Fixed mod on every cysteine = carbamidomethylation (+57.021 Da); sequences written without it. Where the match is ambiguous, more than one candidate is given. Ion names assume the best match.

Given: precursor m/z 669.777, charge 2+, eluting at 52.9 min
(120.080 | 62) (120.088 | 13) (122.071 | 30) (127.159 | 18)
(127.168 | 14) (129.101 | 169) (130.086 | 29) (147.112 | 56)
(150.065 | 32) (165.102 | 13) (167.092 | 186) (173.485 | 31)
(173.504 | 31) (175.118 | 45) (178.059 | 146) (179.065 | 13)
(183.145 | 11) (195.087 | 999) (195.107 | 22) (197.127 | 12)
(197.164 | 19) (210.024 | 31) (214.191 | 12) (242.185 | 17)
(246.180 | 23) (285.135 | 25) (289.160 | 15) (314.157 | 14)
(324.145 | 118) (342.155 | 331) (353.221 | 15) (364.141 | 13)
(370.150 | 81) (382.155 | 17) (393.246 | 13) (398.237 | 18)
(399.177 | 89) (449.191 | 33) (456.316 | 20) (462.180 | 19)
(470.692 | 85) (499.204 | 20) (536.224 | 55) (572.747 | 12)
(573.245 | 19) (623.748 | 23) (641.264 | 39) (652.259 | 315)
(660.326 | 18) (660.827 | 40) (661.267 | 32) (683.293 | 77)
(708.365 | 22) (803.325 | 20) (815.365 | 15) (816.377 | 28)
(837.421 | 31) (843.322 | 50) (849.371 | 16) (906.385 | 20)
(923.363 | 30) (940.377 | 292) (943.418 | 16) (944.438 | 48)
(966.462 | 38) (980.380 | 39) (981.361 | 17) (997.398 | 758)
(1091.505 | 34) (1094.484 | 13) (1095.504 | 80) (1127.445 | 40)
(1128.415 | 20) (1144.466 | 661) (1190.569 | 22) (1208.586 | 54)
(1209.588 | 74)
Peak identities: y1 175.118, y2 289.160, y3 449.191, y4 536.224, y5 683.293, y6 843.322, y7 940.377, y7 2+ 470.692, y8 997.398, y8 2+ 499.204, y9 1144.466, y10 2+ 641.264, b2 195.087, b3 342.155, b4 399.177, b7 803.325, y7-NH3 2+ 462.180, y8-NH3 980.380, y9-NH3 1127.445, b3-H2O 324.145, a2 167.092, a3 314.157, p-NH3 2+ 661.267, int(HF) 285.135, imm. F 120.080
Sequence: GHFGPCFSCNR (confidence 0.99)
Modifications: only the fixed ones
Elemental formula: C56H79N19O16S2
Intensity explained: 68%
Backbone bonds with an ion: 10 of 10
Observed mass: 1337.539 Da
Residues the ladder does not order: none

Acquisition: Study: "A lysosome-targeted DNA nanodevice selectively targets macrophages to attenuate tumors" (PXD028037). The specimen is from Mus musculus. The digestion used trypsin. MS instrument: Orbitrap Fusion Lumos | fragmentation: HCD.